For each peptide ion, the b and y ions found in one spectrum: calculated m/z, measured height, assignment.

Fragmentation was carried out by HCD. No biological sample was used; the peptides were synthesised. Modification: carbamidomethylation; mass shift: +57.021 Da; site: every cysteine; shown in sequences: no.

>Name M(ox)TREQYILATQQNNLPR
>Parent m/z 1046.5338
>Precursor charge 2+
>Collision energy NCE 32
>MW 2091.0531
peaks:
175.12: 22 (y1)
249.09: 6 (b2)
272.17: 60 (y2)
385.26: 20 (y3)
405.19: 8 (b3)
499.30: 15 (y4)
526.27: 6 (b8^2)
534.23: 18 (b4)
613.34: 19 (y5)
741.40: 21 (y6)
825.36: 9 (b6)
869.46: 22 (y7)
910.95: 12 (b15^2)
922.49: 79 (y15^2)
938.44: 19 (b7)
970.51: 61 (y8)
973.02: 100 (y16^2)
1041.54: 87 (y9)
1051.52: 26 (b8)
1122.56: 18 (b9)
1154.63: 87 (y10)
1223.61: 12 (b10)
1267.71: 54 (y11)
1351.67: 11 (b11)
1430.78: 37 (y12)
1558.83: 33 (y13)
1687.88: 39 (y14)
1707.81: 8 (b14)
1820.90: 10 (b15)

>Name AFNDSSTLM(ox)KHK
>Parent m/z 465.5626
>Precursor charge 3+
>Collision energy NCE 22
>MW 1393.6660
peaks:
147.11: 1 (y1)
219.11: 13 (b2)
284.17: 2 (y2)
333.16: 1 (b3)
412.27: 1 (y3)
430.74: 1 (y7^2)
448.18: 1 (b4)
474.25: 5 (y8^2)
531.77: 9 (y9^2)
559.30: 1 (y4)
588.79: 100 (y10^2)
624.79: 1 (b11^2)
662.32: 15 (y11^2)
672.39: 1 (y5)
773.43: 1 (y6)
860.47: 1 (y7)
947.50: 1 (y8)

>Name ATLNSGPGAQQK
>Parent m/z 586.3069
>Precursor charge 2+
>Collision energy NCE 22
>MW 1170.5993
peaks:
147.11: 13 (y1)
173.09: 20 (b2)
275.17: 16 (y2)
286.18: 6 (b3)
314.67: 1 (y6^2)
343.19: 1 (y7^2)
386.70: 1 (y8^2)
400.22: 22 (b4)
403.23: 18 (y3)
443.72: 13 (y9^2)
474.27: 6 (y4)
487.25: 22 (b5)
500.26: 100 (y10^2)
531.29: 4 (y5)
544.27: 12 (b6)
550.79: 17 (y11^2)
628.34: 53 (y6)
641.33: 1 (b7)
685.36: 61 (y7)
698.35: 2 (b8)
769.38: 6 (b9)
772.39: 48 (y8)
886.44: 53 (y9)
897.44: 6 (b10)
999.52: 15 (y10)
1025.50: 6 (b11)

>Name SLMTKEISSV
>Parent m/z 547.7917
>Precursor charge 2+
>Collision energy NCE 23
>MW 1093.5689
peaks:
118.09: 16 (y1)
201.12: 48 (b2)
205.12: 25 (y2)
292.15: 11 (y3)
332.16: 10 (b3)
447.73: 24 (y8^2)
662.37: 12 (y6)
690.35: 10 (b6)
763.42: 46 (y7)
803.43: 22 (b7)
890.47: 23 (b8)
894.46: 100 (y8)
977.50: 18 (b9)